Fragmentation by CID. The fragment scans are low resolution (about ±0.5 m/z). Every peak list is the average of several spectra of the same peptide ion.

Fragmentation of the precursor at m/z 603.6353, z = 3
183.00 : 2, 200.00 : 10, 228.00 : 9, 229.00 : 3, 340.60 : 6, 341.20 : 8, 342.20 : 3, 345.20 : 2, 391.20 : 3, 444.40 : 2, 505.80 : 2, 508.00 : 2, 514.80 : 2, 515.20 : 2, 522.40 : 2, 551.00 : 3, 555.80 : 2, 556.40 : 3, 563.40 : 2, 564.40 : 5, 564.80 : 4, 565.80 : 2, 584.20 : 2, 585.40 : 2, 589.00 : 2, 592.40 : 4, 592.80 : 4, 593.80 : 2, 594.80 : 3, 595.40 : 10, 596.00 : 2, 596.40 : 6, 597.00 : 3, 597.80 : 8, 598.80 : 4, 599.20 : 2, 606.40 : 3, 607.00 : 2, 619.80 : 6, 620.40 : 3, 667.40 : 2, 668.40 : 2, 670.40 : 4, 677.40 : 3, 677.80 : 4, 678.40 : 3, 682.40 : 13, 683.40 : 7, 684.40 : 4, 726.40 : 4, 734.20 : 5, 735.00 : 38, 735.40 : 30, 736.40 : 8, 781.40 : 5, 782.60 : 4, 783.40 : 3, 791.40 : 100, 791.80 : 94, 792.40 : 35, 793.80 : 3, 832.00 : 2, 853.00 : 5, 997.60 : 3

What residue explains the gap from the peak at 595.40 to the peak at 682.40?
The separation is 87.00, consistent with serine (S) at residue mass 87.03.

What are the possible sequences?
NLIDDLKSEVSGDFEK (0.99)

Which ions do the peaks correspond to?
200.00: a_2, 228.00: b_2, 341.20: b_3, 514.80: b_9++, 563.40: y_10++, 564.40: b_10++, 595.40: y_5, 619.80: y_11++, 677.40: y_12++, 682.40: y_6, 683.40: y_6 iso1, 735.00: y_13++, 781.40: y_7, 791.40: y_14++, 832.00: b_15++, 997.60: y_9

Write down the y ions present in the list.
y5, y6, y7, y9, y10, y11, y12, y13 and y14.

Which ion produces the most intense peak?
The ion y_14++ accounts for m/z 791.40: the last 14 residues (IDDLKSEVSGDFEK), charge 2+.

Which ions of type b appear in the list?
b2, b3, b9, b10 and b15.